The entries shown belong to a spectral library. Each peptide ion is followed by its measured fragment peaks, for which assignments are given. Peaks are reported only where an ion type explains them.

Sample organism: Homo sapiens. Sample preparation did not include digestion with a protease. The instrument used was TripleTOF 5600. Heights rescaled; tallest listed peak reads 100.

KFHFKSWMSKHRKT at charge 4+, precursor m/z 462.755
120.083 3 Imm-F
259.149 2 b6+++
404.258 2 y3
413.235 4 b3
458.500 12 prec-NH3++++
458.744 3 prec-NH3++++ isotope
458.752 4 prec-NH3++++ isotope
541.327 5 y4
644.851 3 y10++
756.462 3 y6
887.496 2 y7
1160.605 4 y9
1435.779 2 y11
1572.819 4 y12
1719.874 3 y13
1847.997 100 prec
Posterior probability: 0.99

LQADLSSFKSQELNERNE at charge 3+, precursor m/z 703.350
225.120 10 b2-NH3
242.149 18 b2
313.191 9 b3
547.245 10 y4
661.293 17 y5
774.376 12 y6
903.434 12 y7
1031.472 10 y8
1118.500 45 y9
1246.600 15 y10
1393.679 9 y11
1480.728 9 y12
1567.728 20 y13
1680.810 21 y14
1795.848 21 y15
1866.894 100 y16
1976.967 17 y17-H2O
1977.910 15 y17-NH3
2108.012 23 prec
Posterior probability: 0.99

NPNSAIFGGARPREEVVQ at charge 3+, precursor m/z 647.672
130.055 6 y1-NH3
147.080 13 y1
195.079 24 b2-NH3
202.084 6 internal-NS
212.106 17 b2
246.145 7 y2
273.121 7 internal-NSA
309.124 12 b3-NH3
396.153 8 b4-NH3
641.669 10 prec-H2O+++
641.999 16 prec-NH3+++
865.473 17 y16++
1180.635 9 y11-NH3
1197.630 29 y11
1327.676 7 y12-NH3
1344.689 88 y12
1457.781 72 y13
1528.827 46 y14
1615.874 100 y15
1695.839 8 b16
1711.907 31 y16-H2O
1712.848 26 y16-NH3
1729.900 69 y16
1777.916 9 b17-NH3
1826.958 57 y17
1941.003 95 prec
Posterior probability: 0.99

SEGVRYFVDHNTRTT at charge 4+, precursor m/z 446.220
189.088 30 a2
217.082 17 b2
313.200 9 internal-GVR
377.217 6 y3
478.263 14 y4
592.305 27 y5
729.360 16 y6
844.383 9 y7
1547.762 9 y13-H2O
1565.790 100 y13
1676.831 7 y14-H2O
1694.861 9 y14
Posterior probability: 0.99